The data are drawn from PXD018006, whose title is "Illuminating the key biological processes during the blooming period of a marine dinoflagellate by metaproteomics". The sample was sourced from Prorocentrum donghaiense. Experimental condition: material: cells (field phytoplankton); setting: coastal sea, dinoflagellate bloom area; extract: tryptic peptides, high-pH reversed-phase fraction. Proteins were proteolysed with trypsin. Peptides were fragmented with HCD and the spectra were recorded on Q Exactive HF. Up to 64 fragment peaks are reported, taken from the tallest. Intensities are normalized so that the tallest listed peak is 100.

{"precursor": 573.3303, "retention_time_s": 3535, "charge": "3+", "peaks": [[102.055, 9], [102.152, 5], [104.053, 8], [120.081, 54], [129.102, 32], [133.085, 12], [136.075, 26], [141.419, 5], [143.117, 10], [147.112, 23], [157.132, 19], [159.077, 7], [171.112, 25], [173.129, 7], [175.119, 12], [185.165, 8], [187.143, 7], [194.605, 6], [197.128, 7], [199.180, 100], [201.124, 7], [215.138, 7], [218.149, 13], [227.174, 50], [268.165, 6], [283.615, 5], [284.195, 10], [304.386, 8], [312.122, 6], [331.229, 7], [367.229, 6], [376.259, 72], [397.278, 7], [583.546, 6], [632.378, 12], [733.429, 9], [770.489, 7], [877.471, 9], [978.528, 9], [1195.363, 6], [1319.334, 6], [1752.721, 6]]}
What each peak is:
| m/z | ion |
|---|---|
| 147.112 | y1 +K |
| 218.149 | y2 +A |
| 331.229 | y3 +L |
| 632.378 | y6 +AVM |
| 733.429 | y7 +T |
| 877.471 | y9 +GS |
| 978.528 | y10 +T |
| 227.174 | b2 +LI |
| 397.278 | b4 +VA |
| 129.102 | y1-H2O |
| 201.124 | y2-NH3 |
| 199.180 | a2 |
| 284.195 | int. IVA |
| 102.055 | E immonium |
| 104.053 | M immonium |
Candidate: LIVALTETGSTAVMLAK (99%)
Modified residues: none
Elemental formula: C76H136N18O24S
Calculated mass: 1716.9696 Da
Mass error: -0.3 ppm
Bonds covered: 9 of 16
Measured neutral mass: 1716.969 Da
Residues the ladder does not order: V3-A4, L5-E7, G9-S10, A12-M14